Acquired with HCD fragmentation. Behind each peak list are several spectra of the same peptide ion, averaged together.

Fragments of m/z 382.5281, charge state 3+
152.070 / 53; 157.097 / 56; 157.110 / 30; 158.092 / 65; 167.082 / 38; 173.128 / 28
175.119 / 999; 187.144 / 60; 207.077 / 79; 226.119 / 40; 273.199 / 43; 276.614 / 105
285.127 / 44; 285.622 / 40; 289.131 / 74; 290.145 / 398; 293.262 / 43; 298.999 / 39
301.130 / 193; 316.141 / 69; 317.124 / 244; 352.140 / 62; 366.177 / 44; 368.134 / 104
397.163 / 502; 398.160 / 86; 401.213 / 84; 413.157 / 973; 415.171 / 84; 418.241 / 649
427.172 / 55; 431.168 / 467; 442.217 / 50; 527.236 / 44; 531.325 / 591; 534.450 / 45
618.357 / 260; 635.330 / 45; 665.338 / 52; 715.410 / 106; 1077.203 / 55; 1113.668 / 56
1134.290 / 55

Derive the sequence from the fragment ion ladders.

From precursor m/z 382.5281 and charge 3+, the neutral mass comes to 1144.562 Da.

Beginning at water plus a proton (19.018), read the y ions from the C-terminus:
y1 175.119: +156.101 = R
y2 290.145: +115.026 = D
y3 418.241: +128.096 = K
y4 531.325: +113.084 = L/I
y5 618.357: +87.032 = S
y6 715.410: +97.053 = P
Remainder from the last y ion to MH+: 430.16 = a stretch of undetermined residues

We read the b series from the N-terminus, starting from a proton (1.007):
b ion 317.124: +316.117 = a stretch of undetermined residues
b ion 431.168: +114.044 = N

From these steps alone: <316.117>NPSLKDR. Read L as L or I.

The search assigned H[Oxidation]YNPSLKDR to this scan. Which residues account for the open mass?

316.117 = H[Oxidation]Y (calculated 316.117)
Whole peptide: calculated 1144.563 Da, measured 1144.562.

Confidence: 95%
Marked peaks: {"y1-H2O": 157.11, "y1-NH3": 158.09, "y1": 175.12, "a2": 289.13, "y2": 290.15, "b2": 317.12, "y3-NH3": 401.21, "b3-H2O": 413.16, "y3": 418.24, "b3": 431.17, "y4": 531.33, "y5": 618.36, "y6": 715.41}